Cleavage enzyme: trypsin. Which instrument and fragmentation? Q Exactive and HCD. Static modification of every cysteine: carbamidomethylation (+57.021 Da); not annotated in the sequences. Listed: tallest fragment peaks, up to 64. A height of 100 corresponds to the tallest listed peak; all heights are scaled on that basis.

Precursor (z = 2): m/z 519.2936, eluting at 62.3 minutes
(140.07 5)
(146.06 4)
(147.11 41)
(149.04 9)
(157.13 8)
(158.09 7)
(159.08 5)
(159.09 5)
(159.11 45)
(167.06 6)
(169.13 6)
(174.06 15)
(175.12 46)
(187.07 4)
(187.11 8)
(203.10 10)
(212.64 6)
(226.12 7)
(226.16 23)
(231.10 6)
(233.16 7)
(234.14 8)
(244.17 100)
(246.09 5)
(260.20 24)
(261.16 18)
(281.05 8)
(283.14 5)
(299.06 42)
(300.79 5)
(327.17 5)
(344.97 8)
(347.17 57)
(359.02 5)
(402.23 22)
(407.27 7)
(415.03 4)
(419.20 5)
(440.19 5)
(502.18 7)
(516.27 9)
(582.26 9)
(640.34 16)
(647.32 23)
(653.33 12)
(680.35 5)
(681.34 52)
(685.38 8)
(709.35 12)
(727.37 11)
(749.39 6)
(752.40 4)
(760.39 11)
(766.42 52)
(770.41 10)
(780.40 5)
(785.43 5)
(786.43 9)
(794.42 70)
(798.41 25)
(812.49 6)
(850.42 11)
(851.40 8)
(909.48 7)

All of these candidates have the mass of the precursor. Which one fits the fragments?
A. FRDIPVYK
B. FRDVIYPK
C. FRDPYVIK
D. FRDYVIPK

Answer: D
In terms of matched b and y ions, the counts are 2 for A, 4 for B, 3 for C and 6 for D.

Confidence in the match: 0.98
Peak annotations:
mz,ion
147.11,y1
226.16,y2-H2O
244.17,y2
419.20,b3
582.26,b4
681.34,b5
766.42,a6
794.42,b6
Probably co-isolated: RPISADSAIMNPASK/3 at m/z 519.94, with y2 234.14, y4 402.23, b6 640.34, y6 647.32, b8 798.41